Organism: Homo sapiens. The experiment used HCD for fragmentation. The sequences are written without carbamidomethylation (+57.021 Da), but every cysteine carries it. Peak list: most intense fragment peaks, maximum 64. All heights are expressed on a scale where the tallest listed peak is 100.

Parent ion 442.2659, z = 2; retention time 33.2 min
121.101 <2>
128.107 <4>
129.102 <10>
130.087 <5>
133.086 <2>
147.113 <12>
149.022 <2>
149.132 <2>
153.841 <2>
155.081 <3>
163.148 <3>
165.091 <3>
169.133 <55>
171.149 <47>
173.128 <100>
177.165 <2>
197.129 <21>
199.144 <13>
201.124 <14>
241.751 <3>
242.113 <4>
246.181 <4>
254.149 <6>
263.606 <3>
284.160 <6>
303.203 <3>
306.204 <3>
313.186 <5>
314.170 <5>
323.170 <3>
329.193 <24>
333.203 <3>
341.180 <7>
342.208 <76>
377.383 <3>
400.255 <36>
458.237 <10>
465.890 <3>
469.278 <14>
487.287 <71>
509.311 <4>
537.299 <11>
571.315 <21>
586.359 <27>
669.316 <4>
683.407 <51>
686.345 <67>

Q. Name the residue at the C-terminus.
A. Lysine, symbol K.

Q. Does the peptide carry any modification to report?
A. No.

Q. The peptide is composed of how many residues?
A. It has 9 residues.

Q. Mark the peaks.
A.
129.102	y1-18
130.087	y1-17
147.113	y1
155.081	int. PG
169.133	int. PV-28
173.128	a2
197.129	int. PV
201.124	b2
242.113	int. SPG
246.181	y2
254.149	int. PGV
284.160	int. PVS
303.203	y3
333.203	y7-18(2+)
341.180	int. VSPG
342.208	y7(2+)
400.255	y4
469.278	y5-18
487.287	y5
537.299	int. PVSPGV
586.359	y6
683.407	y7

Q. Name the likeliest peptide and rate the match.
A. SLPVSPGVK (near certain, 99%)